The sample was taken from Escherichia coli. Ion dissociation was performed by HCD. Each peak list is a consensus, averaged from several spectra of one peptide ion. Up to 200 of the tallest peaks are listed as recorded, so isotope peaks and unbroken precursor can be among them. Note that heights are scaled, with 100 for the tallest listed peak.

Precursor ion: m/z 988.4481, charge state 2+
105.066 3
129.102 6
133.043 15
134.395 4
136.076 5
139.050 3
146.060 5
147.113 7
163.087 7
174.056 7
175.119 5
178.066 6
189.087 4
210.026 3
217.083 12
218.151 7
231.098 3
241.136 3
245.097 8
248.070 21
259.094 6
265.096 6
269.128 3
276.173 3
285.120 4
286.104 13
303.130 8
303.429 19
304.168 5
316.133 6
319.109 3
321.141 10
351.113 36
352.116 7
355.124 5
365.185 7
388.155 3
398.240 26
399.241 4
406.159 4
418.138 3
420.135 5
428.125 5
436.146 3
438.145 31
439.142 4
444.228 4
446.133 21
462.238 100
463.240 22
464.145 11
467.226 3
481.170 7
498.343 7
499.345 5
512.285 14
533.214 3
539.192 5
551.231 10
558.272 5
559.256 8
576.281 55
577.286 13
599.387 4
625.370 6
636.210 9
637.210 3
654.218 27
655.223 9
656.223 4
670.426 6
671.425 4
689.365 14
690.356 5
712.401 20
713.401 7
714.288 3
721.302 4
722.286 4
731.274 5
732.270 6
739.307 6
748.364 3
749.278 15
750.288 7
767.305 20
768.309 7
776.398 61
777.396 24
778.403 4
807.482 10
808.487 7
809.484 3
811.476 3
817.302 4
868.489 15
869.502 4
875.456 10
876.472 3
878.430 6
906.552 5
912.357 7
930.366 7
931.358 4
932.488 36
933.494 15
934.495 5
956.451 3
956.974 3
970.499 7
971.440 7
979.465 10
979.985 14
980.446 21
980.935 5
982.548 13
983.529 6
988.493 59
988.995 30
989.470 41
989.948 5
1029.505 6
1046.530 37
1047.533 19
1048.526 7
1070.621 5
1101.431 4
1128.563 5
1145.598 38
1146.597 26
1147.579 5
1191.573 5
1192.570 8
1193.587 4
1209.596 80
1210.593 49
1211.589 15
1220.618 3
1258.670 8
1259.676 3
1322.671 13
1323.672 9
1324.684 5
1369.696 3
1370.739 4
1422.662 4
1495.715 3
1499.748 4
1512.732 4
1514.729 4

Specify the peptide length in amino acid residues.
Its length is 17 residues.

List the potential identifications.
1) DTSC[+57.0215]W[+3.9949]IYNGVSINPM[+15.9949]AK, probability 99%

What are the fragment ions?
129.102,y1-H2O
133.043,imm. C(cam)
136.076,imm. Y
147.113,y1
189.087,a2
217.083,b2
218.151,y2
245.097,internal PM[+15.9949]
248.070,internal SC[+57.0215]
276.173,internal W[+3.9949]I-CO
286.104,b3-H2O
304.168,internal W[+3.9949]I
316.133,internal PM[+15.9949]A
351.113,internal C[+57.0215]W[+3.9949]
352.116,internal C[+57.0215]W[+3.9949] isotope
365.185,y3
398.240,y4-CH4SO
399.241,y4-CH4SO isotope
420.135,internal SC[+57.0215]W[+3.9949]-H2O
436.146,a4
438.145,internal SC[+57.0215]W[+3.9949]
439.142,internal SC[+57.0215]W[+3.9949] isotope
444.228,y4-H2O
446.133,b4-H2O
462.238,y4
463.240,y4 isotope
464.145,b4
467.226,internal W[+3.9949]IY
512.285,y5-CH4SO
539.192,internal TSC[+57.0215]W[+3.9949]
551.231,internal SC[+57.0215]W[+3.9949]I
559.256,y5-NH3
576.281,y5
577.286,y5 isotope
625.370,y6-CH4SO
636.210,b5-H2O
637.210,b5-H2O isotope
654.218,b5
655.223,b5 isotope
656.223,b5 2nd isotope
689.365,y6
712.401,y7-CH4SO
713.401,y7-CH4SO isotope
739.307,a6
748.364,y13-NH3²⁺
767.305,b6
768.309,b6 isotope
776.398,y7
777.396,y7 isotope
778.403,y7 2nd isotope
811.476,y8-CH4SO
868.489,y9-CH4SO
869.502,y9-CH4SO isotope
912.357,b7-H2O
930.366,b7
931.358,b7 isotope
932.488,y9
933.494,y9 isotope
934.495,y9 2nd isotope
956.451,precursor-CH4SO²⁺
1029.505,y10-NH3
1046.530,y10
1047.533,y10 isotope
1048.526,y10 2nd isotope
1101.431,b9
1145.598,y11-CH4SO
1146.597,y11-CH4SO isotope
1191.573,y11-H2O
1192.570,y11-NH3
1193.587,y11-NH3 isotope
1209.596,y11
1210.593,y11 isotope
1211.589,y11 2nd isotope
1258.670,y12-CH4SO
1259.676,y12-CH4SO isotope
1322.671,y12
1323.672,y12 isotope
1324.684,y12 2nd isotope
1495.715,y13-NH3

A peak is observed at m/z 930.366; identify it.
m/z: 930.366 | Ion: b7 | Description: the first 7 residues (DTSCWIY), charge 1+

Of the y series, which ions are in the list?
y1, y2, y3, y4, y5, y6, y7, y9, y10, y11 and y12.

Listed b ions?
b2, b4, b5, b6, b7 and b9.